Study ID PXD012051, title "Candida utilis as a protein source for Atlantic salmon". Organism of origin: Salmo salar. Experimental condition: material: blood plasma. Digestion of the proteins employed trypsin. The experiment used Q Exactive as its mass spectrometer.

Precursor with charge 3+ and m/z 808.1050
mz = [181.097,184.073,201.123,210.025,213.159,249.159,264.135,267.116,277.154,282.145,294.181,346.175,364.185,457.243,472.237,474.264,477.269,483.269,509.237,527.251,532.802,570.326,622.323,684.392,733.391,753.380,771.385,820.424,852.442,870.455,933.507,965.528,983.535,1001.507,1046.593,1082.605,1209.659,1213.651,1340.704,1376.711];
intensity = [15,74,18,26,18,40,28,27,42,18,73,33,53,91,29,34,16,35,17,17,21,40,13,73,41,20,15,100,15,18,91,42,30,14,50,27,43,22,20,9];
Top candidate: LVKDLDPTTVMYLLSYIYFK (near certain, 99%)
Modifications: none
Formula: C117H180N22O31S
Theoretical neutral mass: 2421.2906 Da
Error: +1.1 ppm
Share of listed intensity explained: 73%
Bonds covered: 12 of 19
Observed mass: 2421.293 Da
Residues whose order the peaks leave open: L1-V2, K3-D6, P7-T9, F19-K20
Fragment matches:
820.424: y6
457.243: y3
933.507: y7
684.392: b6
294.181: y2
364.185: internal-LSY
1046.593: y8
1209.659: y9
965.528: b9-H2O
277.154: y2-NH3
733.391: y5
570.326: y4
483.269: b9-H2O^2+
346.175: internal-LSY-H2O
983.535: b9
472.237: internal-KDLD
1082.605: b10
1213.651: b11
532.802: b10-H2O^2+
1340.704: y10
201.123: internal-TV
213.159: b2
527.251: internal-SYIY
477.269: internal-YLLS
1376.711: b12